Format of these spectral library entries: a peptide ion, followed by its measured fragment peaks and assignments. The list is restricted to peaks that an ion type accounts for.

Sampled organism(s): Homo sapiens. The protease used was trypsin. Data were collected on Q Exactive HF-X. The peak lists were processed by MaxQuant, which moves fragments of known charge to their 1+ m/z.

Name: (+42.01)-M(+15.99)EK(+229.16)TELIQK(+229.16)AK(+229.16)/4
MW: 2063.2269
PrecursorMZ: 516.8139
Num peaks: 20
101.071 4 Imm-Q
102.055 8 Imm-E
162.059 4 a1
190.054 41 b1
230.171 100 tag ion
255.099 5 b2-CH4SO
376.277 23 y1
447.314 9 y2
458.309 9 y4-NH3²⁺
570.346 14 int(EK(+229.16)T-H2O)
588.356 5 int(EK(+229.16)T)
612.358 9 b3-CH4SO
717.401 4 int(EK(+229.16)TE)
804.574 12 y3
932.633 28 y4
1045.718 31 y5
1158.802 30 y6
1287.845 7 y7
1388.896 6 y8
1875.195 8 y10
Posterior probability: 0.99

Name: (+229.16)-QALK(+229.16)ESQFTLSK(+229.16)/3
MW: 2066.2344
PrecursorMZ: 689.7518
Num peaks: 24
101.071 6 Imm-Q
102.055 5 Imm-E
120.081 9 Imm-F
230.171 100 tag ion
330.235 6 a1
358.230 15 b1
376.277 28 y1
429.267 9 b2
463.309 16 y2
542.351 8 b3
558.348 6 b6²⁺
576.393 9 y3
677.442 10 y4
824.511 7 y5
1028.653 10 b5
1039.603 6 y7
1168.645 4 y8
1215.749 9 a7
1243.744 16 b7
1362.821 6 a8
1373.778 5 b8-NH3
1390.813 7 b8
1491.865 9 b9
1710.023 9 y11
Posterior probability: 0.99

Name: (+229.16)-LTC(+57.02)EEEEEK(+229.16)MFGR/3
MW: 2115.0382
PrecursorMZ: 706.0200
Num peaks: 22
102.055 12 Imm-E
112.087 4 Imm-R-NH3
120.081 7 Imm-F
158.093 5 y1-NH3
175.120 15 y1
230.171 100 tag ion
232.141 5 y2
315.260 11 a1
343.255 14 b1
379.210 4 y3
444.303 8 b2
510.251 5 y4
604.335 6 b3
733.378 11 b4
862.421 7 b5
867.510 10 y5
991.463 5 b6
996.553 6 y6
1120.506 4 b7
1125.596 9 y7
1254.639 8 y8
1606.809 10 b9
Posterior probability: 0.99

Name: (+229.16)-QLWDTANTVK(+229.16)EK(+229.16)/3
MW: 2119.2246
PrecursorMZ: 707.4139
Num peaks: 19
101.071 3 Imm-Q
102.055 3 Imm-E
230.171 100 tag ion
330.235 12 a1
358.230 34 b1
376.277 15 y1
443.319 7 a2
471.314 21 b2
505.320 9 y2
657.396 5 b3
772.421 18 b4
862.578 11 y3
1062.696 5 y5
1176.737 5 y6
1348.824 12 y8
1463.850 5 y9
1649.932 8 y10
1763.012 8 y11
2120.236 57 parent
Posterior probability: 0.99